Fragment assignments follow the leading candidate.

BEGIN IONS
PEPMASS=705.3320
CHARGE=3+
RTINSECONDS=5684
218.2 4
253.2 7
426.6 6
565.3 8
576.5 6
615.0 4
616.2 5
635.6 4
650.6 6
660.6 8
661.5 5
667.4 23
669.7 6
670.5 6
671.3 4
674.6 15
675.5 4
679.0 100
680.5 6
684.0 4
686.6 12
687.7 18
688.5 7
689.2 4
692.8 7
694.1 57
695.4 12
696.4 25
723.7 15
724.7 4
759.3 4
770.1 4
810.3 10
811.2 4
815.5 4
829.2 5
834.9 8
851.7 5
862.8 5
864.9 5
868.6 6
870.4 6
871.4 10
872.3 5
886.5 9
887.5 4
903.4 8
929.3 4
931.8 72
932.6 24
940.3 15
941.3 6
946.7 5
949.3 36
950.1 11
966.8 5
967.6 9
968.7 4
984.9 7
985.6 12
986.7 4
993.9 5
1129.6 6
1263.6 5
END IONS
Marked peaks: 218.2 y2 | 253.2 b2 | 426.6 y8^2 | 576.5 y6 | 615.0 y11^2 | 667.4 y18^3 | 687.7 b12-H2O^2 | 696.4 b12^2 | 723.7 y7 | 724.7 y7 M+1 | 770.1 b13^2 | 810.3 y15^2 | 815.5 b7 | 851.7 y8 | 868.6 b8-H2O | 886.5 b8 | 887.5 b8 M+1 | 903.4 y16^2 | 931.8 y17^2 | 940.3 b17-H2O^2 | 949.3 b17^2 | 966.8 y9 | 967.6 b9-H2O | 968.7 b9-H2O M+1 | 984.9 b18^2 | 985.6 b9 | 986.7 b9 M+1 | 1129.6 y10 | 1263.6 b11
Call: DHGE[Carbamidomethyl]TAFAVYDKFSVGDAK (0.80)

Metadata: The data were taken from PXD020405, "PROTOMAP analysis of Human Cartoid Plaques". The sample analysed here came from Homo sapiens. Conditions of this sample: material: carotid atherosclerotic plaque tissue; clinical group: carotid atherosclerosis; method: SDS-PAGE in-gel tryptic digest, label-free LC-MS/MS; fraction: gel band 1. The protease here was trypsin. The method of fragmentation was CID. Fragment m/z values are accurate only to about 0.5.